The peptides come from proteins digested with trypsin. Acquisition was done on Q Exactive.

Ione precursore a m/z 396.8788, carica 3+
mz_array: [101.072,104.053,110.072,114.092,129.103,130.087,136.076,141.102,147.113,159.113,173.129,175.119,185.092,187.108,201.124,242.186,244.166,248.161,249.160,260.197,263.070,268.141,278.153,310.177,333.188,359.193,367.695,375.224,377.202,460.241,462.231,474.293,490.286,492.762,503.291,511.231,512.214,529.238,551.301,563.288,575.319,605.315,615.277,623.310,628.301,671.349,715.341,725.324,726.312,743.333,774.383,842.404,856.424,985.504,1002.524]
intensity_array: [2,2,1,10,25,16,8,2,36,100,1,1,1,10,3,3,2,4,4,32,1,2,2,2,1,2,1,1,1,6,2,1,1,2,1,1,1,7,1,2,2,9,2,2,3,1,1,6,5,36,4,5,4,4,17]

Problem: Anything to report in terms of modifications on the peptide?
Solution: Negative.

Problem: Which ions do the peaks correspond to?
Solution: 159.113 a2, 147.113 y1, 260.197 y2, 129.103 y1-H2O, 1002.524 y8, 130.087 y1-NH3, 187.108 b2, 529.238 int QRED, 985.504 y8-NH3, 242.186 y2-H2O, 492.762 y8-H2O++, 101.072 imm. Q, 551.301 y9++, 474.293 y4, 375.224 y3, 715.341 b6

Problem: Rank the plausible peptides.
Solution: SVQREDVDIK
Conf.: 0.99

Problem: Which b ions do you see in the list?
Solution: b2 and b6.

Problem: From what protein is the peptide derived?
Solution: 5-amino-6-(5-phospho-D-ribitylamino)uracil phosphatase YcsE (ycsE, P42962), residues 2 to 11.

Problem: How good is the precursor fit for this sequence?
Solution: Calculation gives m/z 396.8788, hence an error of 0.0 ppm.